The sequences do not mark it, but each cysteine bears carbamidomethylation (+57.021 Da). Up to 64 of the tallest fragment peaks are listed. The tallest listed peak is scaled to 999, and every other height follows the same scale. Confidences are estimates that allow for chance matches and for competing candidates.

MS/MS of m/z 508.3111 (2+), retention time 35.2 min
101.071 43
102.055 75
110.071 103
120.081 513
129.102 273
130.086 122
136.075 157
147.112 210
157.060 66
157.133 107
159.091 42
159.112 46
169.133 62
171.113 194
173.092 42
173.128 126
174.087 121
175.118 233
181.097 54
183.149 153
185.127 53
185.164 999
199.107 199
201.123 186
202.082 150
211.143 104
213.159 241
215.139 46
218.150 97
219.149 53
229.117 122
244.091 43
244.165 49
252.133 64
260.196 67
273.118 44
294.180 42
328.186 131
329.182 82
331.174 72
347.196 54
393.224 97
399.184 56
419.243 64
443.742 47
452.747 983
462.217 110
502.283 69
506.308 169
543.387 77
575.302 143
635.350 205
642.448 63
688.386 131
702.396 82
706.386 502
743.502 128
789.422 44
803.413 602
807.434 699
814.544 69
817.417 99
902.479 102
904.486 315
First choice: NSATVLAVLK, 0.90
Elemental formula: C45H82N12O14
Mass error: +0.3 ppm
Share of listed intensity explained: 13%
Bonds covered: 6 of 9
Precursor neutral mass: 1014.608 Da
Order taken from the database: N1-S2, L6-V8
Fragment matches: 129.10 (y1-H2O), 130.09 (y1-NH3), 147.11 (y1), 174.09 (a2), 202.08 (b2), 260.20 (y2), 273.12 (b3), 543.39 (y5), 642.45 (y6), 743.50 (y7), 814.54 (y8)
Looks chimeric with: LVDLLDEAK/2 at m/z 508.29, with 213.16 (b2), 218.15 (y2), 328.19 (b3), 462.22 (y4), 575.30 (y5), 688.39 (y6), 803.41 (y7), 902.48 (y8)

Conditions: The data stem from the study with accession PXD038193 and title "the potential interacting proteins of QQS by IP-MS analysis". Sampled organism(s): Arabidopsis thaliana. The sample: material: anthers; time: flower stage 12-15; genotype: QQS overexpression (35S:QQS-Flag); extract: anti-FLAG immunoprecipitation. The proteins underwent trypsin digestion. Instrument = LTQ; fragmentation = HCD.